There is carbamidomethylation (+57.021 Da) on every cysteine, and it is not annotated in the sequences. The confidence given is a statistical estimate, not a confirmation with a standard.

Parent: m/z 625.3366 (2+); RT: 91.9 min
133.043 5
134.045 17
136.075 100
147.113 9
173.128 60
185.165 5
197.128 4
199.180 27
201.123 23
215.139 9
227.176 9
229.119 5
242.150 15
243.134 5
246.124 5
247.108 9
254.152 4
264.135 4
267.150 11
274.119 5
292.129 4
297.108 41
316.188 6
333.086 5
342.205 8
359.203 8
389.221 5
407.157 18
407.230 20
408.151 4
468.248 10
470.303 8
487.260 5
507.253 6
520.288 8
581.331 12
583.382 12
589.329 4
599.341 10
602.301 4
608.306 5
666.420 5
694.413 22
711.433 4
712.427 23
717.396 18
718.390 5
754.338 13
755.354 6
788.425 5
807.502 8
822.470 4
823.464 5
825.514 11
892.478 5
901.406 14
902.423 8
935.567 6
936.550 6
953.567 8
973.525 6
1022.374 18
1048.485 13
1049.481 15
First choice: EIKDILIQYD [almost certain, 99%]
Formula: C57H92N12O19
Precursor error: -1.2 ppm
Share of listed intensity explained: 51%
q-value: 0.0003
Specificity: one end was not made by the enzyme
Residues the ladder does not order: E1-I2, K3-I5
Annotation:
134.05 → y1
136.08 → Imm-Y
199.18 → internal-IL-28
201.12 → internal-DI-28
215.14 → a2
227.18 → internal-IL
229.12 → internal-DI
242.15 → internal-IQ
243.13 → b2
264.14 → internal-QY-28
292.13 → internal-QY
297.11 → y2
342.21 → internal-DIL
407.16 → y3-18
468.25 → b4-18
581.33 → b5-18
599.34 → b5
694.41 → b6-18
712.43 → b6
807.50 → b7-18
825.51 → b7
953.57 → b8

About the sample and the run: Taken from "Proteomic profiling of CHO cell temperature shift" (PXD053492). Taxonomy: Cricetulus griseus. The sample: strain: CHO-K1 (monoclonal antibody producing); material: cells; medium: SFM-II; treatment: temperature shift to 31 °C. Digestion enzyme: trypsin. Instrument: Orbitrap Eclipse; fragmentation: HCD.